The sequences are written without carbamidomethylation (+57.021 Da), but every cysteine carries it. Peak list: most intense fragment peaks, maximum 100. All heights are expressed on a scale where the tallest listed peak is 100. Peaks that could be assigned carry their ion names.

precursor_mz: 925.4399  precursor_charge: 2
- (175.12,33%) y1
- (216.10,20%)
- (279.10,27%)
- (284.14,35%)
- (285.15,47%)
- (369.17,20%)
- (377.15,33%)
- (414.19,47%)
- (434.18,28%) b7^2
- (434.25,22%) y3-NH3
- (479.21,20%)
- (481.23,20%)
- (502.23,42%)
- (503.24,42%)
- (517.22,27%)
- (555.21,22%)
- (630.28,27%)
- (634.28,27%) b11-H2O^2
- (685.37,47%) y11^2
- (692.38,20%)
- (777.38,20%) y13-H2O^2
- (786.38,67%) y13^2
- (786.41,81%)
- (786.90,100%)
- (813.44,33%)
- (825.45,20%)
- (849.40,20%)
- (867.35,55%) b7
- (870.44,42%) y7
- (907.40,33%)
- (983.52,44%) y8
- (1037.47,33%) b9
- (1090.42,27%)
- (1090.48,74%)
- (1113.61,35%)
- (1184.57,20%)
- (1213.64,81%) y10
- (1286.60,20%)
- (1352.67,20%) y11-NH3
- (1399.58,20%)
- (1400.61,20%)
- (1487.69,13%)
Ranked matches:
#1 YDSDRTELGFTNYIR | 0.99
Modifications: none
Mass error: +0.5 ppm
Intensity explained: 35%
Cleavages seen: 7 of 14
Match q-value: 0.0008
From protein: Protein disulfide-isomerase A5 (PDIA5, Q14554)
Residues: 488-502
Species: Homo sapiens

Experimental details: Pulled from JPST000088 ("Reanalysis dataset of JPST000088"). Taxon: Homo sapiens. Proteolysis was carried out with trypsin. Which instrument? TripleTOF 5600.